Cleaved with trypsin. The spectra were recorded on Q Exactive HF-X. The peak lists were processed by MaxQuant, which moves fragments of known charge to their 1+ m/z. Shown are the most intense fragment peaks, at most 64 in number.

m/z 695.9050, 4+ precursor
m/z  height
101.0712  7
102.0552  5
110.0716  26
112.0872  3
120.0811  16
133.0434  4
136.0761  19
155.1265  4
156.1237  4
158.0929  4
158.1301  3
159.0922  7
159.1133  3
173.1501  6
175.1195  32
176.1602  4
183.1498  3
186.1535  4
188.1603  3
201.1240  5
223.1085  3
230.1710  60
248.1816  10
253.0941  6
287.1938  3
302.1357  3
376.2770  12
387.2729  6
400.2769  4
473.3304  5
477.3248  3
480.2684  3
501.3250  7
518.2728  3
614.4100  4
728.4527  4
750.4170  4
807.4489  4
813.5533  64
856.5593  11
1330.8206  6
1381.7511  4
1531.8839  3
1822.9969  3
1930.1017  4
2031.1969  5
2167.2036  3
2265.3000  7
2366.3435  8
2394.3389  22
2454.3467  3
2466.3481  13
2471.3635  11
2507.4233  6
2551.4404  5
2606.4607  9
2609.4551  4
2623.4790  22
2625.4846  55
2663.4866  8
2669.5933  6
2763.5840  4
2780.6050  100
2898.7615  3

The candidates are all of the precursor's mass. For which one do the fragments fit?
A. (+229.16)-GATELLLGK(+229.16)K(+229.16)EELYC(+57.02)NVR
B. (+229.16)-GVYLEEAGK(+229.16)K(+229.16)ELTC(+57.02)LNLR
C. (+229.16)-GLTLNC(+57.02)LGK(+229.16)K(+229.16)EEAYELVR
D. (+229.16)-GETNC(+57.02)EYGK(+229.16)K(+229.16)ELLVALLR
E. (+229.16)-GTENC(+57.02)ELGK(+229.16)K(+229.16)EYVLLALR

C. b and y ions matched: 4 for A, 3 for B, 13 for C, 3 for D and 3 for E.

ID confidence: very strong, 99%
Identified fragments:
102.0552: Imm-E
112.0872: Imm-R-NH3
133.0434: Imm-C(cam)
136.0761: Imm-Y
158.0929: y1-NH3+
175.1195: y1+
230.1710: intact tag
287.1938: b1+
387.2729: y3+
400.2769: b2+
473.3304: a3+
501.3250: b3+
614.4100: b4+
728.4527: b5+
750.4170: y6+
2031.1969: b12+
2167.2036: y14+
2265.3000: b14+
2366.3435: a15+
2394.3389: b15+
2507.4233: b16+
2780.6050: precursor+